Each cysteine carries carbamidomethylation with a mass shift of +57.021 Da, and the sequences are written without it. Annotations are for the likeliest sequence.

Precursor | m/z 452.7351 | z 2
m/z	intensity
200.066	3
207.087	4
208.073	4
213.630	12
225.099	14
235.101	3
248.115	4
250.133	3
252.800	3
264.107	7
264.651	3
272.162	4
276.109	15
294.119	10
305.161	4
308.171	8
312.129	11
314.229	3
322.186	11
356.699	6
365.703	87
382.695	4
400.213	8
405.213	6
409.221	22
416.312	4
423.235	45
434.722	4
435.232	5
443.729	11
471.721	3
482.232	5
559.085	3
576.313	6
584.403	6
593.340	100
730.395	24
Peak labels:
y2 +FR 322.186
y3 +T 423.235
y4 +K[+42.0106] 593.340
y5 +H 730.395
y5++ 365.703
y6++ +S 409.221
b3 +SSH 312.129
b4 +K[+42.0106] 482.232
y2-NH3 305.161
y4-NH3 576.313
y5-H2O++ 356.699
y6-H2O++ 400.213
b3-H2O 294.119
precursor-H2O++ 443.729
int(SH-H2O) 207.087
int(SH) 225.099
int(K[+42.0106]T) 272.162
int(HK[+42.0106]) 308.171
Potential peptides:
- SSHK[+42.0106]TFR: 0.99
Modifications: acetylation on K4
Theoretical neutral mass: 903.4563 Da
Matched intensity: 80%
Cleavages seen: 5 of 6
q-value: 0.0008
Source protein: Large ribosomal subunit protein eL39 (RPL39, P62891)
Protein positions: 2-8
Organism: Homo sapiens
Neutral mass: 903.456 Da
Order not shown by the fragments: F6-R7

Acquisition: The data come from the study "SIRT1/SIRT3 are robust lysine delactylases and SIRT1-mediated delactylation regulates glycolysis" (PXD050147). Organism: Homo sapiens. The sample: strain: HepG2; material: cells; health: hepatoblastoma; genotype: wild type; extract: lysine acetylation peptide enrichment (pan anti-Kac). Digestion: trypsin. MS2 spectra: HCD, acquired on Q Exactive HF.